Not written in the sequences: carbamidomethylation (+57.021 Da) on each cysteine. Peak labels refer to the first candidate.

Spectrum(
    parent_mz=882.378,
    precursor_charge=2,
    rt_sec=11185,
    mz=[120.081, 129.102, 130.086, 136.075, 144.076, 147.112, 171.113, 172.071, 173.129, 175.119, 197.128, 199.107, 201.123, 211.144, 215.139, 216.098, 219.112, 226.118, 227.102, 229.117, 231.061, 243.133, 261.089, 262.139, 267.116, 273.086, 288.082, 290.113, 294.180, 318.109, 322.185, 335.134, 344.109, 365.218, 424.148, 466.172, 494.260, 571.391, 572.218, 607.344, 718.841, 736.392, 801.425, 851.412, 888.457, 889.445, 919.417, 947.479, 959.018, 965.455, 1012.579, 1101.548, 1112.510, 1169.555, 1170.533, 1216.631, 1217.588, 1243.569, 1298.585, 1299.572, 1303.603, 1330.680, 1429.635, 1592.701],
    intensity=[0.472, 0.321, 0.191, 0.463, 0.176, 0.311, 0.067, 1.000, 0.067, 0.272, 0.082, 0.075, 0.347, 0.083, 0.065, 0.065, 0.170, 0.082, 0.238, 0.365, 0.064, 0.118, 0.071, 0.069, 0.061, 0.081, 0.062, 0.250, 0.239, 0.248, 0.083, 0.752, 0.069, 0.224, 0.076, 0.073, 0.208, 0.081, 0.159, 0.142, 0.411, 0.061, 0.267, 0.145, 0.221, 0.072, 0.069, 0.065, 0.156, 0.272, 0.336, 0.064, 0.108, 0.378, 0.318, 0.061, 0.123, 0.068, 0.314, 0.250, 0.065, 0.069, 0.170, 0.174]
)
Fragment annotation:
| m/z | ion |
|---|---|
| 147.112 | y1+ +K |
| 294.180 | y2+ +F |
| 365.218 | y3+ +A |
| 494.260 | y4+ +E |
| 607.344 | y5+ +L |
| 736.392 | y6+ +E |
| 851.412 | y7+ +D |
| 965.455 | y8+ +N |
| 1169.555 | y10+ +GF |
| 1298.585 | y11+ +E |
| 1429.635 | y12+ +M |
| 1592.701 | y13+ +Y |
| 172.071 | b1+ +(+43.01)-Q |
| 335.134 | b2+ +Y |
| 466.172 | b3+ +M |
| 129.102 | y1-H2O+ |
| 130.086 | y1-NH3+ |
| 318.109 | b2-NH3+ |
| 144.076 | a1+ |
| 215.139 | int(EL-CO) |
| 219.112 | int(AF) |
| 243.133 | int(EL) |
| 261.089 | int(ME) |
| 120.081 | F immonium |
| 136.075 | Y immonium |
Top candidate: (+43.01)-QYMEGFNDELEAFK (99%)
Mods: carbamylation on the N-terminus
Chemical formula: C78H110N18O27S
Theoretical neutral mass: 1762.7509 Da
Source protein: Hsp90 co-chaperone Cdc37 (CDC37, Q16543)
Location: 247-260
Species: Homo sapiens
Neutral mass: 1762.741 Da

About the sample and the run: Taxonomy: Homo sapiens. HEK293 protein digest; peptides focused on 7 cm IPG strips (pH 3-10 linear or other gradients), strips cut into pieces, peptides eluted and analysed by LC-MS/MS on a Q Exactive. Digestion: trypsin. Acquired with HCD fragmentation.